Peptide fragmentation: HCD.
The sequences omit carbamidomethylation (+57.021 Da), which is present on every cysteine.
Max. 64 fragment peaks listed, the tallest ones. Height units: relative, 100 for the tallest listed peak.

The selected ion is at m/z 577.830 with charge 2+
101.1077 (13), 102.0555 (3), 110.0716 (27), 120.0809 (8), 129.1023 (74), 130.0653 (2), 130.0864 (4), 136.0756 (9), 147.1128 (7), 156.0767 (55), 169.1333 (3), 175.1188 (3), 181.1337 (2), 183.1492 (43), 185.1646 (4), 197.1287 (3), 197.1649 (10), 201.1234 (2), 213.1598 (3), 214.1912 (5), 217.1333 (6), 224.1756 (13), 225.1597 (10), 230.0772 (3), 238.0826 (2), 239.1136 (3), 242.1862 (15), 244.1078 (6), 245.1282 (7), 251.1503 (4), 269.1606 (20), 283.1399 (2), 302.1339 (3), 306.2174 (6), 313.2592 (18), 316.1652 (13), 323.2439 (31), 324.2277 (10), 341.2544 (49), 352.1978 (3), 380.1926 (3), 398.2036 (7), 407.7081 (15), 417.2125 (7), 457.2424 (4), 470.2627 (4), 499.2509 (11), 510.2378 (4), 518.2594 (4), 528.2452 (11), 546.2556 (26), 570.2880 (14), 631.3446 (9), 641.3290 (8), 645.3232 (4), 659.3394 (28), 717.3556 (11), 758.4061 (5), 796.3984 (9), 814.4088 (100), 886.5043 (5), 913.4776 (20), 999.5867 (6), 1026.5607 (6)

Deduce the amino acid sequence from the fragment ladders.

From precursor m/z 577.830 and charge 2+, the neutral mass comes to 1153.645 Da.

For the y series, read from the C-terminus and start from water plus a proton (19.018):
y1 156.0767: +137.0589 = H
y2 269.1606: +113.0839 = L/I
y3 398.2036: +129.0430 = E
y4 499.2509: +101.0473 = T
y5 570.2880: +71.0371 = A
y6 717.3556: +147.0676 = F
y7 814.4088: +97.0532 = P
y8 913.4776: +99.0688 = V
y9 1026.5607: +113.0831 = L/I
From the final y ion to the whole peptide (MH+): 128.09 = K

b ladder from the N-terminus, baseline proton = 1.007:
b2 242.1862: +241.1789 = a gap that fits K + L/I (order open)
b3 341.2544: +99.0682 = V
b? 886.5043: +545.2499 = a gap (residues unknown)
b? 999.5867: +113.0824 = L/I
Remaining mass between the last b ion and MH+ - H2O: 137.06 = H

The matched peptide is KLVPFATELH, calculated mass 1153.650 Da. The mass differences alone cannot distinguish L from I.

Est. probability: 0.99
Ion assignments:
  156.08 y(1)
  269.16 y(2)
  398.20 y(3)
  499.25 y(4)
  570.29 y(5)
  717.36 y(6)
  814.41 y(7)
  407.71 y(7)²⁺
  913.48 y(8)
  457.24 y(8)²⁺
  1026.56 y(9)
  242.19 b(2)
  341.25 b(3)
  886.50 b(8)
  999.59 b(9)
  251.15 y(2)-H2O
  380.19 y(3)-H2O
  796.40 y(7)-H2O
  224.18 b(2)-H2O
  225.16 b(2)-NH3
  323.24 b(3)-H2O
  324.23 b(3)-NH3
  101.11 a(1)
  214.19 a(2)
  313.26 a(3)
  169.13 internal-VP-CO
  185.16 internal-LV-CO
  197.13 internal-VP
  213.16 internal-LV
  217.13 internal-PF-CO
  245.13 internal-PF
  302.13 internal-ATE
  316.17 internal-PFA
  417.21 internal-PFAT
  546.26 internal-PFATE
  659.34 internal-PFATEL
  102.06 immonium E
  110.07 immonium H
  120.08 immonium F